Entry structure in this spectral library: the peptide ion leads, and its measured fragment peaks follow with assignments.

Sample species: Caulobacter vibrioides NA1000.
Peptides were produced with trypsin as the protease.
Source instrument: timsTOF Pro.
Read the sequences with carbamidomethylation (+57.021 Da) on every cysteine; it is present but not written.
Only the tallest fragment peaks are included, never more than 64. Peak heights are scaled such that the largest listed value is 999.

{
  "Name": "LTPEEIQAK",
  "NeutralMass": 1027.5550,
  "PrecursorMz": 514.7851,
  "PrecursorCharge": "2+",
  "ions": [[300.116, 13], [316.147, 11], [328.194, 22], [329.189, 17], [340.142, 13], [343.136, 24], [346.206, 34, "y(3)"], [353.194, 10], [354.170, 13], [356.143, 54, "internal PEE"], [374.142, 12], [392.236, 11], [393.658, 12], [399.219, 13], [399.707, 11], [409.103, 10], [410.106, 11], [421.618, 12], [436.233, 12], [441.268, 12], [451.214, 15], [457.189, 19], [459.294, 33, "y(4)"], [463.242, 10], [469.230, 30, "internal PEEI"], [491.782, 11], [494.708, 14], [505.782, 11, "precursor-H2O²⁺"], [506.207, 22], [506.277, 19, "precursor-NH3²⁺"], [507.261, 11], [528.255, 16], [560.296, 11], [568.311, 25], [570.317, 22, "y(5)-H2O"], [579.285, 21], [588.305, 20], [588.334, 132, "y(5)"], [590.330, 23], [597.284, 38, "internal PEEIQ"], [606.295, 10], [614.769, 10], [619.316, 18], [641.327, 10], [670.308, 17], [689.342, 18], [690.360, 16], [705.391, 10], [717.379, 192, "y(6)"], [752.241, 12], [761.406, 12], [785.396, 11], [787.262, 20], [814.397, 29], [814.430, 999, "y(7)"], [899.332, 11], [915.481, 60, "y(8)"], [925.450, 27], [925.468, 11]]
}
Match probability: 0.99

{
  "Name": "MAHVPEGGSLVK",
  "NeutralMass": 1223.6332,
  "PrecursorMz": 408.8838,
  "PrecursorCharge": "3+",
  "ions": [[194.092, 81], [238.099, 54], [246.182, 99, "y(2)"], [269.159, 91], [270.141, 114], [270.149, 55], [280.177, 55], [283.090, 120], [284.106, 74], [284.126, 101, "internal PEG"], [287.166, 123], [295.105, 55], [301.147, 55], [308.168, 205], [315.162, 70], [320.171, 80], [322.133, 88, "b(3)-H2O"], [327.168, 57], [336.169, 153], [340.141, 999, "b(3)"], [353.150, 61], [355.686, 75], [357.651, 53], [358.179, 55], [372.142, 53], [380.195, 141], [385.223, 93], [391.210, 252], [394.153, 74], [399.244, 53], [411.211, 140], [412.221, 87], [428.175, 132, "internal PEGGS"], [433.209, 63], [437.200, 112], [439.210, 434, "b(4)"], [444.202, 100], [446.303, 167, "y(4)"], [449.257, 55], [459.155, 57], [465.246, 81], [503.310, 76, "y(5)"], [504.325, 61], [506.274, 67], [513.271, 178], [523.253, 304], [536.263, 99, "b(5)"], [541.264, 223, "internal PEGGSL"], [558.335, 148], [560.343, 606, "y(6)"], [562.312, 69], [612.330, 139], [614.347, 109], [640.331, 68], [652.291, 54], [671.376, 181, "y(7)-H2O"], [689.384, 300, "y(7)"], [750.414, 271], [761.343, 63, "b(8)-H2O"], [768.426, 84, "y(8)-H2O"], [786.438, 314, "y(8)"], [848.374, 56, "b(9)-H2O"], [866.398, 59, "b(9)"], [885.510, 72, "y(9)"]]
}
Match probability: 0.99

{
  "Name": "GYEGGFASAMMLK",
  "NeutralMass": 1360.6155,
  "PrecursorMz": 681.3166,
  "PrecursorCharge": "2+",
  "ions": [[212.095, 80], [217.094, 86], [260.197, 155, "y(2)"], [290.119, 173, "internal SAM"], [346.162, 58], [350.133, 95, "b(3)"], [350.142, 63], [361.152, 58, "internal ASAM"], [363.152, 50], [373.151, 51], [391.236, 234, "y(3)"], [393.160, 56], [407.148, 46], [417.178, 50], [418.178, 102], [419.150, 44], [423.204, 67], [435.847, 56], [447.886, 56], [449.727, 53, "y(8)²⁺"], [465.177, 80], [472.181, 82], [473.210, 49], [492.215, 65], [511.842, 51], [519.223, 45], [522.226, 63], [522.276, 58, "y(4)"], [524.281, 88], [538.773, 60], [539.236, 53], [539.887, 53], [540.866, 60], [544.226, 58], [553.325, 76], [554.820, 61], [558.844, 73], [559.241, 51], [561.863, 66], [562.267, 64, "y(11)-H2O²⁺"], [577.855, 49], [583.247, 151], [593.314, 287, "y(5)"], [594.304, 45], [602.249, 82], [625.223, 52], [639.278, 60], [644.799, 70], [657.308, 46], [664.321, 84], [665.285, 45], [672.805, 62, "precursor-NH3²⁺"], [707.328, 62], [717.344, 47], [751.384, 772, "y(7)"], [864.341, 45], [898.459, 98, "y(8)"], [955.479, 210, "y(9)"], [956.623, 48], [1012.498, 999, "y(10)"], [1014.472, 82], [1123.521, 75, "y(11)-H2O"], [1123.534, 138], [1141.540, 364, "y(11)"]]
}
Match probability: 0.99

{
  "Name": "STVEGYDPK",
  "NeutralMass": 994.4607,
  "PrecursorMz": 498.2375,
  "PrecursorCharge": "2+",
  "ions": [[224.140, 47], [227.137, 47, "y(2)-NH3"], [229.117, 101, "internal VE"], [232.126, 49], [242.150, 32], [244.165, 584, "y(2)"], [270.144, 189, "b(3)-H2O"], [281.140, 45, "y(5)-H2O²⁺"], [285.139, 49], [300.631, 38], [307.109, 36], [309.155, 54], [322.143, 36], [326.149, 57], [338.122, 54], [339.019, 77], [355.582, 59], [359.192, 74, "y(3)"], [387.180, 37], [399.181, 81], [401.141, 60], [417.191, 45], [427.706, 38], [429.214, 45], [447.149, 90], [451.179, 35], [458.233, 52], [465.159, 141, "internal EGYD"], [467.160, 41], [474.734, 41], [484.245, 33], [490.717, 55], [496.207, 37], [502.208, 35], [522.262, 37], [530.330, 36], [550.026, 40], [564.228, 381], [579.275, 773, "y(5)"], [595.285, 34], [600.279, 36], [600.330, 45], [612.249, 37], [616.256, 39], [622.265, 34], [651.329, 34], [674.399, 39], [689.326, 36], [690.308, 122, "y(6)-H2O"], [690.362, 35], [708.318, 999, "y(6)"], [716.280, 50], [718.337, 35], [747.395, 32], [753.331, 50], [755.351, 38], [786.359, 99], [795.357, 63], [807.191, 47], [807.388, 769, "y(7)"], [807.414, 59], [857.395, 46], [858.404, 54], [996.595, 323]]
}
Match probability: 0.99

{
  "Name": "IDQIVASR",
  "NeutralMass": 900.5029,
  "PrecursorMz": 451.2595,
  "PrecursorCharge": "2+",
  "ions": [[244.090, 34, "internal DQ"], [245.125, 40, "y(2)-NH3"], [246.143, 34], [274.170, 55], [274.186, 160], [286.099, 24], [297.158, 34], [312.154, 39], [315.161, 36], [315.176, 59, "y(3)-H2O"], [316.163, 40, "y(3)-NH3"], [324.192, 70], [328.197, 114, "y(6)-H2O²⁺"], [328.708, 29], [333.186, 226, "y(3)"], [334.182, 38], [357.175, 352, "b(3)"], [358.169, 99], [389.178, 30], [389.213, 54], [393.762, 26], [394.170, 25], [396.238, 32], [399.229, 36], [407.224, 42], [409.243, 44], [415.230, 186, "y(4)-NH3"], [425.238, 35], [432.256, 982, "y(4)"], [434.251, 55], [442.235, 82], [443.268, 35], [470.258, 40, "b(4)"], [482.228, 29], [488.284, 253], [490.285, 33], [527.284, 44], [539.234, 47], [545.339, 950, "y(5)"], [545.380, 46], [547.322, 33], [562.308, 29], [572.780, 24], [587.343, 136], [610.284, 32], [616.305, 26], [644.369, 424], [645.354, 33], [655.396, 29], [656.368, 328, "y(6)-NH3"], [673.398, 999, "y(6)"], [675.367, 31], [689.378, 29], [690.366, 26], [770.408, 47], [770.418, 80, "y(7)-H2O"], [771.402, 273, "y(7)-NH3"], [773.388, 28], [774.418, 37], [788.389, 98], [788.425, 972, "y(7)"], [790.463, 24], [827.493, 64], [830.435, 106]]
}
Match probability: 0.99

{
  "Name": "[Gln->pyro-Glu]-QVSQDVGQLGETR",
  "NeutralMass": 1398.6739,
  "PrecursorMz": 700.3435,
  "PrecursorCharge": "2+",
  "ions": [[233.124, 31], [276.165, 105, "y(2)"], [284.155, 31], [301.145, 30], [303.130, 33], [314.094, 200], [314.104, 95], [330.173, 31], [331.122, 144, "internal SQD"], [383.155, 51], [384.192, 59], [384.243, 32], [405.206, 75, "y(3)"], [408.181, 35, "b(4)-H2O"], [409.185, 48], [426.195, 146, "b(4)"], [436.210, 35], [439.683, 33], [445.211, 34, "y(4)-NH3"], [462.213, 88], [462.229, 423, "y(4)"], [462.247, 41], [477.220, 30], [495.196, 38], [523.217, 53, "b(5)-H2O"], [524.200, 46, "b(5)-NH3"], [527.680, 31], [529.234, 31], [541.199, 40], [541.225, 769, "b(5)"], [544.275, 33], [564.797, 36], [570.289, 40], [575.314, 613, "y(5)"], [576.789, 33], [595.295, 75, "y(11)²⁺"], [612.302, 176], [623.256, 50, "b(6)-NH3"], [628.289, 37], [630.359, 93], [640.292, 247, "b(6)"], [645.834, 32], [650.846, 42], [668.358, 62], [669.798, 32], [683.792, 32], [691.848, 34], [692.365, 51], [697.309, 109, "b(7)"], [703.367, 108, "y(6)"], [725.358, 66], [728.363, 39], [742.387, 52, "y(7)-H2O"], [743.357, 43, "y(7)-NH3"], [760.392, 999, "y(7)"], [782.430, 56], [825.395, 38], [859.463, 306, "y(8)"], [933.356, 46], [938.430, 32], [957.484, 41], [974.486, 203, "y(9)"], [1154.546, 95], [1400.706, 52]]
}
Match probability: 0.99